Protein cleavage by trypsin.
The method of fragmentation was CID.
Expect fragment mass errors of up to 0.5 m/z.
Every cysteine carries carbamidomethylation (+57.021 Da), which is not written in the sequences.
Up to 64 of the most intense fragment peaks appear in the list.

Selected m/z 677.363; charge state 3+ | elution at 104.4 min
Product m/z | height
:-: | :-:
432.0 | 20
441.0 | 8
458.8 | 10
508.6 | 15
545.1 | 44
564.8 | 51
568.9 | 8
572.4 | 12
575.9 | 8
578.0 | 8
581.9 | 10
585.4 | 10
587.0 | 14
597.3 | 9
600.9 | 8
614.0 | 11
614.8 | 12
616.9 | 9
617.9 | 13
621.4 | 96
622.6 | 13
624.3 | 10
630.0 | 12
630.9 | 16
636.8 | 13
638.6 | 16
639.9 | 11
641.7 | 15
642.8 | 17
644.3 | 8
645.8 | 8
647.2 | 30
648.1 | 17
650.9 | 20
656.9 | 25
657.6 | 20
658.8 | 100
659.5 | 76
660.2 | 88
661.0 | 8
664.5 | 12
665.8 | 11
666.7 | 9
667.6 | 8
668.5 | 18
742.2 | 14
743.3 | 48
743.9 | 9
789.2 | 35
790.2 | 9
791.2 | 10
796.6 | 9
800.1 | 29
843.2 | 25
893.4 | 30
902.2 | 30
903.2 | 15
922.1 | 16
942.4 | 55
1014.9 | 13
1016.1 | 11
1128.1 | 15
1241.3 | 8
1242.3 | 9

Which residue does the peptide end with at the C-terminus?
K, lysine.

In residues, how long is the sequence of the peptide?
A total of 19 residues.

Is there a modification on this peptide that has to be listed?
No reportable modification.

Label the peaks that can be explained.
545.1: y5, 789.2: y7 +IM, 742.2: y13^2+, 843.2: y15^2+ +SD, 644.3: b7, 902.2: b9 +EE, 621.4: b12^2+ +LLL, 743.3: b14^2+ +IM, 942.4: b18^2+, 432.0: y4 or b5, 508.6: y9^2+ or b10^2+, 564.8: y10^2+ or b11^2+, 800.1: y14^2+ or b15^2+, 790.2: y7 M+1, 903.2: b9 M+1

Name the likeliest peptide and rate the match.
1) TSGVSDPEELLLIMIDAVK (prob. 0.99)

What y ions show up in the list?
y5, y7, y13 and y15.

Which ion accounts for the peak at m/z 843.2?
m/z 843.2 is assigned as y15^2+, that is, the last 15 residues (SDPEELLLIMIDAVK), charge 2+.

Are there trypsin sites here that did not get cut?
Missed cleavages: none.